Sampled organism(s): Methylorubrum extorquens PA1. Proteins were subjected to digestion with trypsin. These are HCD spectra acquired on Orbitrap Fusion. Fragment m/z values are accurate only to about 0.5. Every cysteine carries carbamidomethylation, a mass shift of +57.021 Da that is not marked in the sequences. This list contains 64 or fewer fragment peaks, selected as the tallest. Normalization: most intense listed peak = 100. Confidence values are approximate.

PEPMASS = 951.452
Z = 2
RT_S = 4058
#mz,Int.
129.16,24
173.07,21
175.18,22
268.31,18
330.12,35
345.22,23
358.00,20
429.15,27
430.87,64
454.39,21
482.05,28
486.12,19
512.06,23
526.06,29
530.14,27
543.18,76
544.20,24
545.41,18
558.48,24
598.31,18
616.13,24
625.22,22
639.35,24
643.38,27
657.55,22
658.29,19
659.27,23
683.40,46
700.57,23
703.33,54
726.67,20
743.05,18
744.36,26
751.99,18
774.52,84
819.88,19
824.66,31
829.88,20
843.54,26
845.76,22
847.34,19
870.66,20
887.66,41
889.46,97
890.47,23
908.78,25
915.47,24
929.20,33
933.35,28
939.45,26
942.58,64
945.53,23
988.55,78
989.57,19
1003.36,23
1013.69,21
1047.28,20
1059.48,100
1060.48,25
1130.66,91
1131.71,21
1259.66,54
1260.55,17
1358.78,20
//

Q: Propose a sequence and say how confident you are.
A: ITAEEVEAAVDACPAEAR (99%)

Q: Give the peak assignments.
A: y1 (175.18); b3-H2O (268.31); y5 (543.18); b6-H2O (625.22); b6 (643.38); y6 (703.33); a7 or y14++ (744.36); y7 (774.52); b8 (843.54); y8 (889.46); y8 13C (890.47); parent-H2O++ (942.58); y9 (988.55); y9 13C (989.57); b10 (1013.69); y10 (1059.48); y10 13C (1060.48); y11 (1130.66); y11 13C (1131.71); y12 (1259.66); y12 13C (1260.55); y13 (1358.78)

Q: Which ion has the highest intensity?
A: m/z 1059.48 is assigned as y10, that is, the last 10 residues (AVDACPAEAR), charge 1+.